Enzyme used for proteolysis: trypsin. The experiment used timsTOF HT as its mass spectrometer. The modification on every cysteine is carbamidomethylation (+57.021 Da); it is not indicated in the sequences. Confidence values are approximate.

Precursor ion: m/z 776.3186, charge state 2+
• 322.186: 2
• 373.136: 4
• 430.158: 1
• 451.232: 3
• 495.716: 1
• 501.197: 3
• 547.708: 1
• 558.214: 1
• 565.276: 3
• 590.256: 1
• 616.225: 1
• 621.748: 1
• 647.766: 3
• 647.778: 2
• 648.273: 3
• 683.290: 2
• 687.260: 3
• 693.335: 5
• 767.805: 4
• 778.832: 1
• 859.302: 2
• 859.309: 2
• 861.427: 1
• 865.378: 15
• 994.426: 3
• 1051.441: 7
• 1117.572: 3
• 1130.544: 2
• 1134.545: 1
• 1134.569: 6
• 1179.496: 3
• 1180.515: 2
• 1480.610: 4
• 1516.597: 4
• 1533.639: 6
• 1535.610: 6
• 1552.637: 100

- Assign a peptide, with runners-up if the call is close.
  ANADEGEGDQNEFR, 99%

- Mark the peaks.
  322.186,y2
373.136,ADEG internal
430.158,NADE internal
451.232,y3
501.197,b5
558.214,b6
565.276,y4
648.273,y11++
687.260,b7
693.335,y5
767.805,precursor-NH3++
859.309,b9
865.378,y7
994.426,y8
1051.441,y9
1480.610,y13

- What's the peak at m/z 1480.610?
  At m/z 1480.610: y13, corresponding to the last 13 residues (NADEGEGDQNEFR), charge 1+.

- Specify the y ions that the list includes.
  y2, y3, y4, y5, y7, y8, y9, y11 and y13.

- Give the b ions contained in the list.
  b5, b6, b7 and b9.

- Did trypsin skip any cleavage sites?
  None present.